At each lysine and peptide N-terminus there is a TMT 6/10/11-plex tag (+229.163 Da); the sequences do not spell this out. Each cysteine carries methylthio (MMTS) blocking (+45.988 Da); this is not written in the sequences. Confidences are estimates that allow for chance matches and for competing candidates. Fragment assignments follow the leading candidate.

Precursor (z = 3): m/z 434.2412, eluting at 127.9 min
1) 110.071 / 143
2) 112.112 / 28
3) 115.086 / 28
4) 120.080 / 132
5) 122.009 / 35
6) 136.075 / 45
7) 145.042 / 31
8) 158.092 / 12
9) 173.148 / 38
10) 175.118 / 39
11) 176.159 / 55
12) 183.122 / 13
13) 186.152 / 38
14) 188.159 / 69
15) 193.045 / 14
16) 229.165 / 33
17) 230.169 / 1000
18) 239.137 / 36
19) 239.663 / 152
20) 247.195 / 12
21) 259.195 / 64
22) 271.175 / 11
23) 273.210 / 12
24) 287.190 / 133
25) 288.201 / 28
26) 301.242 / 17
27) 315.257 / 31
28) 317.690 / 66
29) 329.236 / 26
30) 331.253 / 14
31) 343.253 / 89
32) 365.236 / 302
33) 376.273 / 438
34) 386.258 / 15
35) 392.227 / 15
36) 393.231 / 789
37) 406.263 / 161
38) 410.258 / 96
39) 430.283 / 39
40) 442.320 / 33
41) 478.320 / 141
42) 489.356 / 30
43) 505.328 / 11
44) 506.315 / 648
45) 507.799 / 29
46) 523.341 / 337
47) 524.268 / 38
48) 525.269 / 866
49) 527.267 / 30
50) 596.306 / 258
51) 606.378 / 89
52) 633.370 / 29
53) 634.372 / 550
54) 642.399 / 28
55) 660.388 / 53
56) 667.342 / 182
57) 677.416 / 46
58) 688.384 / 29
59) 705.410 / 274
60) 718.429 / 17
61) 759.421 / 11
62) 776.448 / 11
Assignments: 376.273 y(1) | 525.269 y(2) | 596.306 y(3) | 667.342 y(4) | 393.231 b(1) | 506.315 b(2) | 634.372 b(3) | 705.410 b(4) | 776.448 b(5) | 688.384 b(4)-NH3 | 759.421 b(5)-NH3 | 365.236 a(1) | 478.320 a(2) | 606.378 a(3) | 677.416 a(4) | 136.075 immonium Y | 230.169 whole tag
Top candidate: YIQAACK
Confidence in the match: 99%
Matched intensity: 71%
Precursor neutral mass: 1299.702 Da
Order not shown by the fragments: none

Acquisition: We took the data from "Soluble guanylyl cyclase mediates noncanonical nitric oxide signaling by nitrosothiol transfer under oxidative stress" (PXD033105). The study covers Mus musculus and Rattus norvegicus. Proteolysis was carried out with trypsin. The mass spectrometer was Q Exactive HF.